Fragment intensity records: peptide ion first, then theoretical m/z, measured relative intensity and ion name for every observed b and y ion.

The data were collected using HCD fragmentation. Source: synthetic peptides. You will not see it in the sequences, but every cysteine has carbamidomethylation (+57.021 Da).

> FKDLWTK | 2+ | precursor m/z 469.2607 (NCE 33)
[
- 147.1128/0.282 [y1]
- 248.1605/0.376 [y2]
- 276.1707/0.138 [b2]
- 391.1976/0.083 [b3]
- 395.7265/0.256 [y6 2+]
- 434.2398/0.234 [y3]
- 504.2816/0.046 [b4]
- 547.3239/0.166 [y4]
- 662.3508/1.000 [y5]
- 690.3610/0.039 [b5]
- 790.4457/0.341 [y6]
]

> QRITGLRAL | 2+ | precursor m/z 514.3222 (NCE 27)
[
- 132.1019/0.310 [y1]
- 203.1390/0.307 [y2]
- 285.1670/0.387 [b2]
- 359.2401/0.074 [y3]
- 398.2510/0.108 [b3]
- 413.2563/1.000 [b7 2+]
- 529.3456/0.348 [y5]
- 556.3202/0.118 [b5]
- 630.3933/0.612 [y6]
- 669.4042/0.209 [b6]
- 743.4774/0.914 [y7]
]

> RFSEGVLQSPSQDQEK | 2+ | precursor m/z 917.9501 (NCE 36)
[
- 147.1128/0.256 [y1]
- 276.1554/0.200 [y2]
- 304.1768/0.031 [b2]
- 391.2088/0.052 [b3]
- 404.2140/0.210 [y3]
- 502.7616/0.027 [b9 2+]
- 519.2409/0.320 [y4]
- 520.2514/0.228 [b4]
- 577.2729/0.118 [b5]
- 647.2995/0.106 [y5]
- 676.3413/0.462 [b6]
- 716.3468/0.025 [b13 2+]
- 734.3315/0.103 [y6]
- 789.4254/0.508 [b7]
- 831.3843/0.488 [y7]
- 917.4839/1.000 [b8]
- 1004.5160/0.749 [b9]
- 1159.5590/0.079 [y10]
- 1188.6007/0.160 [b11]
- 1316.6593/0.134 [b12]
- 1431.6863/0.407 [b13]
- 1531.7235/0.024 [y14]
- 1559.7449/0.027 [b14]
]

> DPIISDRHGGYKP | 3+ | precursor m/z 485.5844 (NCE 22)
[
- 116.0706/0.298 [y1]
- 213.0870/0.179 [b2]
- 244.1656/0.011 [y2]
- 326.1711/0.348 [b3]
- 329.6690/0.018 [y6 2+]
- 399.2112/0.008 [b7 2+]
- 407.7196/0.102 [y7 2+]
- 439.2551/0.102 [b4]
- 464.2504/0.009 [y4]
- 465.2330/0.060 [y8 2+]
- 467.7407/0.050 [b8 2+]
- 496.2514/0.017 [b9 2+]
- 508.7491/0.733 [y9 2+]
- 521.2719/0.033 [y5]
- 524.7621/0.008 [b10 2+]
- 526.2871/0.017 [b5]
- 565.2911/1.000 [y10 2+]
- 606.2938/0.040 [b11 2+]
- 621.8331/0.432 [y11 2+]
- 641.3141/0.022 [b6]
- 658.3307/0.007 [y6]
- 670.3413/0.332 [b12 2+]
- 797.4152/0.009 [b7]
]

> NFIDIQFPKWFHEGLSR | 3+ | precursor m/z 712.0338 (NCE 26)
[
- 175.1190/0.037 [y1]
- 262.1186/0.367 [b2]
- 349.6826/0.040 [y6 2+]
- 375.2027/0.191 [b3]
- 432.2565/0.042 [y4]
- 490.2296/0.092 [b4]
- 561.2991/0.040 [y5]
- 603.3137/0.055 [b5]
- 628.8304/0.173 [y10 2+]
- 698.3580/0.037 [y6]
- 702.3646/0.215 [y11 2+]
- 766.3939/0.160 [y12 2+]
- 822.9359/0.232 [y13 2+]
- 845.4265/0.036 [y7]
- 880.4332/0.937 [b14 2+]
- 880.4493/0.937 [y14 2+]
- 936.9752/1.000 [b15 2+]
- 936.9914/1.000 [y15 2+]
- 1010.5256/0.053 [y16 2+]
- 1031.5057/0.018 [y8]
- 1256.6534/0.058 [y10]
]

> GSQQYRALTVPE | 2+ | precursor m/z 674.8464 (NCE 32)
[
- 145.0608/0.004 [b2]
- 148.0604/0.013 [y1]
- 245.1132/1.000 [y2]
- 273.1194/0.003 [b3]
- 344.1816/0.020 [y3]
- 360.6748/0.001 [b6 2+]
- 396.1934/0.004 [b7 2+]
- 401.1779/0.005 [b4]
- 452.7354/0.003 [b8 2+]
- 474.7611/0.001 [y8 2+]
- 503.2592/0.010 [b9 2+]
- 538.7904/0.002 [y9 2+]
- 552.7935/0.002 [b10 2+]
- 564.2413/0.003 [b5]
- 601.3198/0.001 [b11 2+]
- 720.3423/0.016 [b6]
- 785.4516/0.005 [y7]
- 791.3795/0.013 [b7]
- 904.4636/0.020 [b8]
- 948.5149/0.009 [y8]
- 1005.5112/0.079 [b9]
- 1076.5735/0.235 [y9]
- 1104.5796/0.198 [b10]
]

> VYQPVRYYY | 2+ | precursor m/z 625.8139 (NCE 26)
[
- 182.0812/0.079 [y1]
- 263.1390/0.191 [b2]
- 345.1445/0.026 [y2]
- 372.2136/0.004 [b6 2+]
- 391.1976/0.155 [b3]
- 430.7187/0.036 [y6 2+]
- 453.7452/0.014 [b7 2+]
- 488.2504/0.003 [b4]
- 494.7480/0.022 [y7 2+]
- 508.2078/0.004 [y3]
- 535.2769/0.011 [b8 2+]
- 576.2797/0.014 [y8 2+]
- 587.3188/0.004 [b5]
- 664.3090/0.045 [y4]
- 743.4199/0.019 [b6]
- 763.3774/0.020 [y5]
- 860.4301/1.000 [y6]
- 906.4832/0.035 [b7]
- 988.4887/0.224 [y7]
- 1069.5465/0.043 [b8]
- 1151.5520/0.027 [y8]
]

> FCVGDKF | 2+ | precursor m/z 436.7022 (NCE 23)
[
- 166.0863/0.124 [y1]
- 294.1812/0.146 [y2]
- 308.1064/0.709 [b2]
- 354.1627/0.032 [b6 2+]
- 363.1680/0.205 [y6 2+]
- 407.1747/0.069 [b3]
- 409.2082/0.070 [y3]
- 464.1962/0.011 [b4]
- 466.2296/0.484 [y4]
- 565.2980/1.000 [y5]
- 579.2231/0.039 [b5]
- 707.3181/0.042 [b6]
- 725.3287/0.460 [y6]
]

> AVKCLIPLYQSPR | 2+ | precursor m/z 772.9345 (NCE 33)
[
- 171.1128/0.015 [b2]
- 175.1190/0.014 [y1]
- 272.1717/0.029 [y2]
- 299.2078/0.016 [b3]
- 359.2037/0.032 [y3]
- 459.2384/0.095 [b4]
- 572.3225/0.087 [b5]
- 650.3256/0.031 [y5]
- 685.4066/0.065 [b6]
- 687.8818/0.054 [y11 2+]
- 763.4097/0.023 [y6]
- 782.4593/0.004 [b7]
- 860.4625/1.000 [y7]
- 973.5466/0.215 [y8]
- 1086.6306/0.160 [y9]
- 1246.6613/0.240 [y10]
- 1374.7562/0.031 [y11]
]

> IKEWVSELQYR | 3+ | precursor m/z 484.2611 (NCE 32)
[
- 169.5948/0.001 [y2 2+]
- 175.1190/0.216 [y1]
- 233.6241/0.011 [y3 2+]
- 242.1863/0.095 [b2]
- 279.1577/0.017 [b4 2+]
- 290.1661/0.081 [y4 2+]
- 328.6920/0.021 [b5 2+]
- 338.1823/0.443 [y2]
- 371.2289/0.084 [b3]
- 436.7292/0.010 [b7 2+]
- 447.7376/0.003 [y7 2+]
- 466.2408/0.975 [y3]
- 493.2713/0.004 [b8 2+]
- 540.7773/0.003 [y8 2+]
- 557.3006/0.121 [b9 2+]
- 557.3082/0.121 [b4]
- 579.3250/1.000 [y4]
- 656.3766/0.086 [b5]
- 669.3461/0.073 [y10 2+]
- 708.3675/0.410 [y5]
- 743.4086/0.036 [b6]
- 795.3995/0.717 [y6]
- 872.4512/0.094 [b7]
- 894.4680/0.039 [y7]
- 985.5353/0.009 [b8]
- 1080.5472/0.030 [y8]
- 1209.5898/0.019 [y9]
]

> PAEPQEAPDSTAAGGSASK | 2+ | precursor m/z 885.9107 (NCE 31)
[
- 147.1128/0.032 [y1]
- 169.0972/0.255 [b2]
- 234.1448/0.065 [y2]
- 298.1397/0.537 [b3]
- 305.1819/0.039 [y3]
- 392.2140/0.028 [y4]
- 395.1925/0.047 [b4]
- 449.2354/0.039 [y5]
- 506.2569/0.128 [y6]
- 523.2511/0.084 [b5]
- 524.7489/0.026 [y12 2+]
- 560.2675/0.016 [y13 2+]
- 577.2940/0.118 [y7]
- 648.3311/0.073 [y8]
- 652.2937/0.149 [b6]
- 688.8181/0.019 [y15 2+]
- 723.3308/0.250 [b7]
- 737.3444/0.902 [y16 2+]
- 749.3788/0.043 [y9]
- 801.8657/0.057 [y17 2+]
- 836.4108/0.120 [y10]
- 935.4105/0.022 [b9]
- 951.4378/0.036 [y11]
- 1022.4425/0.010 [b10]
- 1048.4906/1.000 [y12]
- 1119.5277/0.334 [y13]
- 1194.5273/0.021 [b12]
- 1248.5702/0.195 [y14]
- 1265.5645/0.020 [b13]
- 1376.6288/0.038 [y15]
- 1473.6816/0.405 [y16]
- 1602.7242/0.027 [y17]
- 1673.7614/0.011 [y18]
]

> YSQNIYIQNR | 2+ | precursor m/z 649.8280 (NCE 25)
[
- 175.1190/0.035 [y1]
- 251.1026/0.075 [b2]
- 289.1619/0.107 [y2]
- 379.1612/0.040 [b3]
- 417.2205/0.261 [y3]
- 493.2041/0.155 [b4]
- 524.7803/0.145 [y8 2+]
- 530.3045/0.259 [y4]
- 568.2964/0.048 [y9 2+]
- 606.2882/0.214 [b5]
- 693.3679/1.000 [y5]
- 769.3515/0.043 [b6]
- 806.4519/0.198 [y6]
- 882.4356/0.030 [b7]
- 920.4948/0.319 [y7]
- 1010.4942/0.016 [b8]
- 1048.5535/0.070 [y8]
- 1135.5854/0.049 [y9]
]

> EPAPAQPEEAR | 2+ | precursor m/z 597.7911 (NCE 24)
[
- 175.1190/0.014 [y1]
- 227.1026/0.016 [b2]
- 246.1561/0.059 [y2]
- 298.1397/0.023 [b3]
- 301.1506/0.001 [y5 2+]
- 365.1799/0.007 [y6 2+]
- 375.1987/0.026 [y3]
- 395.1925/0.004 [b4]
- 400.6985/0.001 [y7 2+]
- 449.2249/0.722 [y8 2+]
- 484.7434/0.232 [y9 2+]
- 504.2412/0.014 [y4]
- 533.2698/0.031 [y10 2+]
- 594.2882/0.020 [b6]
- 601.2940/1.000 [y5]
- 729.3526/0.173 [y6]
- 800.3897/0.051 [y7]
- 820.3835/0.001 [b8]
- 897.4424/0.188 [y8]
- 949.4261/0.007 [b9]
- 968.4796/0.046 [y9]
]

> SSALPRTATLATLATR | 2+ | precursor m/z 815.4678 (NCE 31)
[
- 175.0713/0.080 [b2]
- 175.1190/1.000 [y1]
- 246.1084/0.767 [b3]
- 276.1666/0.083 [y2]
- 347.2037/0.100 [y3]
- 359.1925/0.262 [b4]
- 499.7851/0.098 [b10 2+]
- 535.3036/0.130 [b11 2+]
- 561.3355/0.093 [y5]
- 585.8275/0.241 [b12 2+]
- 612.3464/0.182 [b6]
- 632.3726/0.159 [y6]
- 636.3751/0.634 [y12 2+]
- 692.9172/0.106 [y13 2+]
- 728.4119/0.188 [b15 2+]
- 728.4357/0.188 [y14 2+]
- 745.4567/0.095 [y7]
- 784.4312/0.188 [b8]
- 846.5043/0.161 [y8]
- 885.4789/0.057 [b9]
- 917.5414/0.186 [y9]
- 998.5629/0.136 [b10]
- 1018.5891/0.468 [y10]
- 1069.6000/0.234 [b11]
- 1170.6477/0.267 [b12]
- 1283.7318/0.197 [b13]
- 1354.7689/0.210 [b14]
- 1455.8165/0.271 [b15]
]